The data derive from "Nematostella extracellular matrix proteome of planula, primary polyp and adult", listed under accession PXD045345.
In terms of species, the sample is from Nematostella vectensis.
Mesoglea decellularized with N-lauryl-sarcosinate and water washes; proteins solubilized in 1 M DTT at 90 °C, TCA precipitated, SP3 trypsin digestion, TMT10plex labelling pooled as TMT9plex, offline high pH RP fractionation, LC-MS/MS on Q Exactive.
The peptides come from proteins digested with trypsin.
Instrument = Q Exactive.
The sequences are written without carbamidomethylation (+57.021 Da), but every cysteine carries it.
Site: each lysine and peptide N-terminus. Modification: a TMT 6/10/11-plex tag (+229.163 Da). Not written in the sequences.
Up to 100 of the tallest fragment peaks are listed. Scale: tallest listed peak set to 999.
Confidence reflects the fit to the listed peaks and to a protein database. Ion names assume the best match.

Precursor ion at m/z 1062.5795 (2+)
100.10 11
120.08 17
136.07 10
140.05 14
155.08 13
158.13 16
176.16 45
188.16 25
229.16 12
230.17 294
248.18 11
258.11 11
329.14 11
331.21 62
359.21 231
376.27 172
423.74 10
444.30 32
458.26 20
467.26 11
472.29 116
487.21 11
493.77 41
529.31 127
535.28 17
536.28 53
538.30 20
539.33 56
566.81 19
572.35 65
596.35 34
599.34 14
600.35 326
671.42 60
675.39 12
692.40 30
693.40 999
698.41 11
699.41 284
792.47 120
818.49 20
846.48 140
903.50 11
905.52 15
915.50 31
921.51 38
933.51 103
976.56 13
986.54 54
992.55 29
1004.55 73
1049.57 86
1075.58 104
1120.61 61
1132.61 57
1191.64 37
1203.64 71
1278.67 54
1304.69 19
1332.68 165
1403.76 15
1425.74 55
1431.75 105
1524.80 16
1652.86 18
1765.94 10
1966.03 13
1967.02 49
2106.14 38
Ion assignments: 120.08 is immonium F, 136.07 is immonium Y, 155.08 is int(PG), 230.17 is whole tag, 258.11 is int(GAE), 329.14 is int(AGAE), 331.21 is a1+, 359.21 is b1+, 376.27 is y1+, 444.30 is a2+, 472.29 is b2+, 529.31 is b3+, 539.33 is y2+, 572.35 is a4+, 596.35 is y3+, 600.35 is b4+, 671.42 is a5+, 675.39 is y4-H2O+, 693.40 is y4+, 699.41 is b5+, 792.47 is y5+, 818.49 is a6+, 846.48 is b6+, 903.50 is y6-H2O+, 905.52 is a7+, 915.50 is b7-H2O+, 921.51 is y6+, 933.51 is b7+, 976.56 is a8+, 986.54 is b8-H2O+, 992.55 is y7+, 1004.55 is b8+, 1049.57 is y8+, 1075.58 is b9+, 1120.61 is y9+, 1132.61 is b10+, 1191.64 is y10+, 1203.64 is b11+, 1278.67 is y11+, 1304.69 is a12+, 1332.68 is b12+, 1403.76 is a13+, 1425.74 is y12+, 1431.75 is b13+, 1524.80 is y13+, 1652.86 is y15+, 1765.94 is y16+
Matches:
  ELGAVFSAAGAEVPGYK - 90%
Mods: only the fixed ones
Monoisotopic mass: 2123.1669 Da
Precursor error: -10.5 ppm
Share of listed intensity explained: 90%
Bond coverage: 16 of 16
Measured neutral mass: 2123.144 Da
Residues the ladder does not order: none